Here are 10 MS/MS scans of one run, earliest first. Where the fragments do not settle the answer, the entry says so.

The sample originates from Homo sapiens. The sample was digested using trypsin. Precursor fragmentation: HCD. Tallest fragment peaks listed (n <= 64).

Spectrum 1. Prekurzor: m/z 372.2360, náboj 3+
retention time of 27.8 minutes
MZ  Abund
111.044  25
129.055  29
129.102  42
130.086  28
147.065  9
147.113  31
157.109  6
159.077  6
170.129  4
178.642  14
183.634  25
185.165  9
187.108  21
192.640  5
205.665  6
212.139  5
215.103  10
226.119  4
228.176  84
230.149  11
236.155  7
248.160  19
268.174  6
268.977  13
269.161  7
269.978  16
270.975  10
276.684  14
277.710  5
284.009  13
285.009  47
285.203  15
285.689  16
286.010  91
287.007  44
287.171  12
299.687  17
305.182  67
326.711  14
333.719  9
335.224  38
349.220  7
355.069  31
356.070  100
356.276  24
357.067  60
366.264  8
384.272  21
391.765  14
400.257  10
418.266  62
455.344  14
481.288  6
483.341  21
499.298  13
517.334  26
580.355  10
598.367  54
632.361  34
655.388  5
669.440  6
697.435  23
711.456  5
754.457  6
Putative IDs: {"(+43.01)-LKVVDVIGTK": "probable, 90%"}
PTMs: carbamylation on the N-terminus
Molecular formula: C50H91N13O15
Matched intensity: 25%
Precursor neutral mass: 1113.686 Da
Assigned peaks: y1 (147.113), y2 (248.160), y3 (305.182), y4 (418.266), y5 (517.334), y6 (632.361), b6 2+ (349.220), y1-NH3 (130.086), y2-H2O (230.149), y3-H2O (287.171), y4-H2O (400.257), a1 (129.102)

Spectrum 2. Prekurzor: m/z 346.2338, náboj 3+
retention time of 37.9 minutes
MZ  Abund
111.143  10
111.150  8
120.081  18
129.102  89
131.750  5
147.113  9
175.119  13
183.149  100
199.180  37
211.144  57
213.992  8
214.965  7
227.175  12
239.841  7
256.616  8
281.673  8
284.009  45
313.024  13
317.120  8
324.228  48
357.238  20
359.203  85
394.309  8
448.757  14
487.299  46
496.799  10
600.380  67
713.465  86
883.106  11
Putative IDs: {"LPILIKPSR": "secure, 99%"}
PTMs: none
Molecular formula: C49H89N13O11
Matched intensity: 67%
Precursor neutral mass: 1035.680 Da
Assigned peaks: y1 (175.119), y3 (359.203), y4 (487.299), y5 (600.380), y6 (713.465), y6 2+ (357.238), b2 (211.144), b3 (324.228), a2 (183.149), IL-CO internal (199.180), IL internal (227.175)

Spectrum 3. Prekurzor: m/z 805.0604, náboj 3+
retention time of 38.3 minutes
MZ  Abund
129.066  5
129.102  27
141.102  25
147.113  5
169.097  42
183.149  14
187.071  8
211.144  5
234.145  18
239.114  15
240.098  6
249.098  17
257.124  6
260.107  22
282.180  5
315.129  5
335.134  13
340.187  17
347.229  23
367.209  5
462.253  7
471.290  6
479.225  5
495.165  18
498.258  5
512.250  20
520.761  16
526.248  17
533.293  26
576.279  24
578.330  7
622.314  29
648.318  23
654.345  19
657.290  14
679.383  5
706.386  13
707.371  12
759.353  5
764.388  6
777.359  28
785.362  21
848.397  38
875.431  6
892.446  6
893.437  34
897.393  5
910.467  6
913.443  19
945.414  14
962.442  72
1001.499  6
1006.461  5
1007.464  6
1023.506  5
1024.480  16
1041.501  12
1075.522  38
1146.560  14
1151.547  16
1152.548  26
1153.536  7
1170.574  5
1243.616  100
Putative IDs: {"QQKPLEGEMQPAINAEDADLSK selected as M+1": "probable, 90%"}
PTMs: none
Molecular formula: C101H166N28O38S
Matched intensity: 82%
Precursor neutral mass: 2412.159 Da (M+1 peak)
Assigned peaks: y1 (147.113), y2 (234.145), y3 (347.229), y4 (462.253), y5 (533.293), y6 (648.318), y7 (777.359), y8 (848.397), y9 (962.442), y10 (1075.522), y11 (1146.560), y12 (1243.616), y12 2+ (622.314), b2 (257.124), b8 (910.467), b9 (1041.501), y1-H2O (129.102), y7-H2O (759.353), y9-NH3 (945.414), b2-H2O (239.114), b2-NH3 (240.098), b3-H2O (367.209), b5-NH3 (578.330), b6-H2O (706.386), b6-NH3 (707.371), b7-NH3 (764.388), b8-H2O (892.446), b8-NH3 (893.437), b9-NH3 (1024.480), b9-H2O 2+ (512.250), b10-H2O (1151.547), b10-H2O 2+ (576.279), PA-CO internal (141.102), PA internal (169.097), PL-CO internal (183.149), EG internal (187.071), PL internal (211.144), MQ internal (260.107), PAI internal (282.180), NAE internal (315.129), PLE internal (340.187), PLEGE internal (526.248), PLEGEM internal (657.290), b10-H2O 13C (1152.548)

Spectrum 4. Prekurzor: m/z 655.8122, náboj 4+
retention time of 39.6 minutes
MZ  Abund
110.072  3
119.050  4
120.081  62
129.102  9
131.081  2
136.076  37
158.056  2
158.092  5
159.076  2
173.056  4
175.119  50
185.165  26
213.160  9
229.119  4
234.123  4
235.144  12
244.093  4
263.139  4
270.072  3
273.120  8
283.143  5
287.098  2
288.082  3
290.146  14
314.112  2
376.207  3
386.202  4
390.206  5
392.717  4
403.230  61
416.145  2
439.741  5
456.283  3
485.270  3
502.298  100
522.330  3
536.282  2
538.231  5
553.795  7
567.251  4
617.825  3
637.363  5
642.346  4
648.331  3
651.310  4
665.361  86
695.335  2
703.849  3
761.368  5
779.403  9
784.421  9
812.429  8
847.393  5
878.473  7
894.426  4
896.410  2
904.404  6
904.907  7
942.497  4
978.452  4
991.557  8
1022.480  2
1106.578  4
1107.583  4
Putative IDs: {"LVKDGEHVIDQGDDGDNFYVIDR selected as M+1": "probable, 85%"}
PTMs: none
Molecular formula: C113H171N31O41
Matched intensity: 88%
Precursor neutral mass: 2619.220 Da (M+1 peak)
Assigned peaks: y1 (175.119), y2 (290.146), y3 (403.230), y4 (502.298), y5 (665.361), y6 (812.429), b2 (213.160), b4 (456.283), b6 (642.346), b7 (779.403), b7 2+ (390.206), b8 (878.473), b8 2+ (439.741), b9 (991.557), b10 (1106.578), b10 2+ (553.795), b11 2+ (617.825), b13 2+ (703.849), b14 2+ (761.368), b16 2+ (847.393), b17 2+ (904.404), y1-NH3 (158.092), y2-NH3 (273.120), y3-NH3 (386.202), y4-NH3 (485.270), y5-NH3 (648.331), b13-NH3 2+ (695.335), a2 (185.165), precursor-NH3 4+ (651.310), DG internal (173.056), ID internal (229.119), YV-CO internal (235.144), DQ internal (244.093), YV internal (263.139), GDN internal (287.098), GDD internal (288.082), immonium H (110.072), immonium F (120.081), immonium Y (136.076), b17 2+ 13C (904.907), b10 13C (1107.583)

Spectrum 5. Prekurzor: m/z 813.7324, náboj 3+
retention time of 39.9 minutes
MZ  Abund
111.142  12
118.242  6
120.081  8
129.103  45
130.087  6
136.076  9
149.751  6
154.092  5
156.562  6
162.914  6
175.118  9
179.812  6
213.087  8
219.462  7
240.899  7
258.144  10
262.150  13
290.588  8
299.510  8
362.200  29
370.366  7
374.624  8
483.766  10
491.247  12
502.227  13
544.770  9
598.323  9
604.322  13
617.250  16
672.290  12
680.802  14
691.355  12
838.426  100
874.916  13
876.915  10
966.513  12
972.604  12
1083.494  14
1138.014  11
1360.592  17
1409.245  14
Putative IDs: {"SEERDKEELEDLKFSLESQK": "probable, 90%"}
PTMs: none
Molecular formula: C103H167N27O41
Matched intensity: 62%
Precursor neutral mass: 2438.175 Da
Assigned peaks: y3 (362.200), y4 (491.247), y5 (604.322), y6 (691.355), y7 (838.426), y8 (966.513), y8 2+ (483.766), b4 (502.227), b5 (617.250), b11 (1360.592), b11 2+ (680.802), b14 2+ (874.916), y1-H2O (129.103), y1-NH3 (130.087), y2-NH3 (258.144), b11-NH3 2+ (672.290), immonium F (120.081)

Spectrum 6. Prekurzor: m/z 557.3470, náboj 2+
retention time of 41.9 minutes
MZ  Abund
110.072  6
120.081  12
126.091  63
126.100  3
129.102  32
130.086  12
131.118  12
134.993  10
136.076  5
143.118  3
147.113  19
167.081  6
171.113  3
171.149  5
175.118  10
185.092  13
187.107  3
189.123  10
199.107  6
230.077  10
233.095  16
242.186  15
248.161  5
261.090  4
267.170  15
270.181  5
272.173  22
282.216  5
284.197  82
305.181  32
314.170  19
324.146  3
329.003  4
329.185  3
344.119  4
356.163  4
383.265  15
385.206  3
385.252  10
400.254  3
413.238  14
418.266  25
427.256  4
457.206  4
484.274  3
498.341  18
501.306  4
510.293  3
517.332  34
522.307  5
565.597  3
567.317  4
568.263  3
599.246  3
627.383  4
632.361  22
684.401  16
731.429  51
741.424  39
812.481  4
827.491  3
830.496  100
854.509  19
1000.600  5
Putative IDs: {"(+42.01)-LKVVDVIGTK": "uncertain, 60%", "LK(+42.01)VVDVIGTK": "uncertain, 40%"}
Precursor neutral mass: 1112.679 Da
Assigned peaks, taking the likeliest candidate: y1 (147.113), y2 (248.161), y3 (305.181), y4 (418.266), y5 (517.332), y6 (632.361), y7 (731.429), y8 (830.496), b2 (284.197), b3 (383.265), y1-H2O (129.102), y1-NH3 (130.086), y4-H2O (400.254), y8-H2O (812.481), b2-NH3 (267.170), IG-CO internal (143.118), IG internal (171.113), VIG internal (270.181), VVD internal (314.170), DVIG internal (385.206), VVDV internal (413.238), VDVI internal (427.256)

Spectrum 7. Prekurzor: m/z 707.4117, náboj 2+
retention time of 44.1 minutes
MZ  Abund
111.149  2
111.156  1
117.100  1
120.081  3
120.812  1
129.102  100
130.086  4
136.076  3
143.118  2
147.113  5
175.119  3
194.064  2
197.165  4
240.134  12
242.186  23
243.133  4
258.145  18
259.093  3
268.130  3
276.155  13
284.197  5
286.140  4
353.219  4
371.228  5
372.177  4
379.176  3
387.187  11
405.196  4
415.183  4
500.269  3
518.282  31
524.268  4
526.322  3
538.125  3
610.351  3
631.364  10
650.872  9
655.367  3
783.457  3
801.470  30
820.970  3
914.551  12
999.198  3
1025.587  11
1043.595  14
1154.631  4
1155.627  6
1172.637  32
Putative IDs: {"LKEELGLILEEK": "secure, 99%"}
PTMs: none
Molecular formula: C64H112N14O21
Matched intensity: 84%
Precursor neutral mass: 1412.809 Da
Assigned peaks: y1 (147.113), y2 (276.155), y3 (405.196), y4 (518.282), y5 (631.364), y7 (801.470), y8 (914.551), y9 (1043.595), y10 (1172.637), y11 2+ (650.872), b2 (242.186), b3 (371.228), b4 (500.269), b7 (783.457), y1-H2O (129.102), y1-NH3 (130.086), y2-H2O (258.145), y3-H2O (387.187), y9-H2O (1025.587), y10-H2O (1154.631), b3-H2O (353.219), EL internal (243.133), EE internal (259.093), LGL internal (284.197), EEL internal (372.177), y10-H2O 13C (1155.627)

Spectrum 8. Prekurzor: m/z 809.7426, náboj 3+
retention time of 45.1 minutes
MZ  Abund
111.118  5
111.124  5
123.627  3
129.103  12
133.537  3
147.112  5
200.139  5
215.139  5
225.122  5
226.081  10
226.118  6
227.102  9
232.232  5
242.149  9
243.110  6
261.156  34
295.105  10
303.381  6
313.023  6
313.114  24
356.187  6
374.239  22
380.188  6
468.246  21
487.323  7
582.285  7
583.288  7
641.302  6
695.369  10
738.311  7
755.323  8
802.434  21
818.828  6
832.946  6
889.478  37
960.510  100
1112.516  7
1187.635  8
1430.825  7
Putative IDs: {"ENSLTNNPELQNIASSNNLLNK": "probable, 90%"}
PTMs: none
Molecular formula: C100H167N31O39
Matched intensity: 77%
Precursor neutral mass: 2426.206 Da
Assigned peaks: y1 (147.112), y2 (261.156), y3 (374.239), y4 (487.323), y7 (802.434), y8 (889.478), y9 (960.510), y11 (1187.635), b10 (1112.516), y1-H2O (129.103), b2-H2O (226.081), b3-H2O (313.114), b7-H2O (755.323), LT internal (215.139), PE internal (227.102), LQ internal (242.149), QN internal (243.110), PELQ internal (468.246), PELQN internal (582.285), PELQNI internal (695.369)

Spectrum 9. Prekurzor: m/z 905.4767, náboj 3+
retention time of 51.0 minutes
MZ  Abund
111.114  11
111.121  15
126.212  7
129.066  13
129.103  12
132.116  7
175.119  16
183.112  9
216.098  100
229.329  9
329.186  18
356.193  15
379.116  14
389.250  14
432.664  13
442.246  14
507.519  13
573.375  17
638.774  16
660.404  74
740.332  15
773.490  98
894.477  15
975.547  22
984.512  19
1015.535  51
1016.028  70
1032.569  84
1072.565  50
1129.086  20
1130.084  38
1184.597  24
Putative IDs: {"TNIQNLNQLREDELGSDISALTLR selected as M+1": "probable, 90%"}
PTMs: none
Molecular formula: C113H193N35O42
Matched intensity: 70%
Precursor neutral mass: 2713.408 Da (M+1 peak)
Assigned peaks: y1 (175.119), y3 (389.250), y5 (573.375), y6 (660.404), y7 (773.490), y9 (975.547), y10 (1032.569), y16 2+ (894.477), y18 2+ (1015.535), y20 2+ (1129.086), b2 (216.098), b3 (329.186), y21-NH3 2+ (1184.597), NIQ internal (356.193), y18 2+ 13C (1016.028)

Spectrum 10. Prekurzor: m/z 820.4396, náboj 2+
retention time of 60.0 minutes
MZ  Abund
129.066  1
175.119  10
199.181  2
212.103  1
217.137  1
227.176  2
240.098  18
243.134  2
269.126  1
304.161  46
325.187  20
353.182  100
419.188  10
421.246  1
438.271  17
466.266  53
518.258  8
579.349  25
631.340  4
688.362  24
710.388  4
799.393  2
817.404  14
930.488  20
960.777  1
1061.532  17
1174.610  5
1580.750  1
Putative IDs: {"(-17.03)-QQLLLMLEGLVDER": "secure, 99%"}
PTMs: cyclisation to pyroglutamate on the N-terminus
Molecular formula: C72H122N18O23S
Matched intensity: 98%
Precursor neutral mass: 1638.865 Da
Assigned peaks: y1 (175.119), y2 (304.161), y3 (419.188), y4 (518.258), y5 (631.340), y6 (688.362), y7 (817.404), y8 (930.488), y9 (1061.532), y10 (1174.610), b2 (240.098), b3 (353.182), b4 (466.266), b5 (579.349), b6 (710.388), y7-H2O (799.393), a2 (212.103), a3 (325.187), a4 (438.271), LL-CO internal (199.181), LL internal (227.176), LE internal (243.134)